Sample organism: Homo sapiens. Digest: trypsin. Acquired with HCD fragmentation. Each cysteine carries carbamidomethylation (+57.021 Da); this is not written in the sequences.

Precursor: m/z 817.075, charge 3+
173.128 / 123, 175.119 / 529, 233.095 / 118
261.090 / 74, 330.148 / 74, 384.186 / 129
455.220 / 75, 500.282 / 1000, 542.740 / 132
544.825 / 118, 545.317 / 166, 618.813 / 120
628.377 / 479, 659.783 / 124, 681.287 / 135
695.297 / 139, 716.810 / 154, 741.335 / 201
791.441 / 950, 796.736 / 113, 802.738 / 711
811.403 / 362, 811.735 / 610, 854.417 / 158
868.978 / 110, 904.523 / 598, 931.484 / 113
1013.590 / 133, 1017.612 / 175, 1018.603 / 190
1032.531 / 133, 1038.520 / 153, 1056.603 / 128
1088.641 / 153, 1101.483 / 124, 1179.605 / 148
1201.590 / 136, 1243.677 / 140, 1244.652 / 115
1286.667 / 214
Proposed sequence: (+43.01)-DSKDSHTSVTMEALLYKPIDR
P(correct): 0.99
Order taken from the database: D1-K3, D4-H6, T7-T10, M11-E12, P18-D20
Identified fragments: y1 = 175.119, y4 = 500.282, y5 = 628.377, y6 = 791.441, y7 = 904.523, y8 = 1017.612, y9 = 1088.641, y9++ = 544.825, y15++ = 868.978, y18++ = 1038.520, b10 = 1101.483, b12++ = 681.287, b13++ = 716.810, b10-NH3++ = 542.740, precursor-NH3+++ = 811.403, internal-TM = 233.095, internal-ME = 261.090, precursor-NH3+++ isotope = 811.735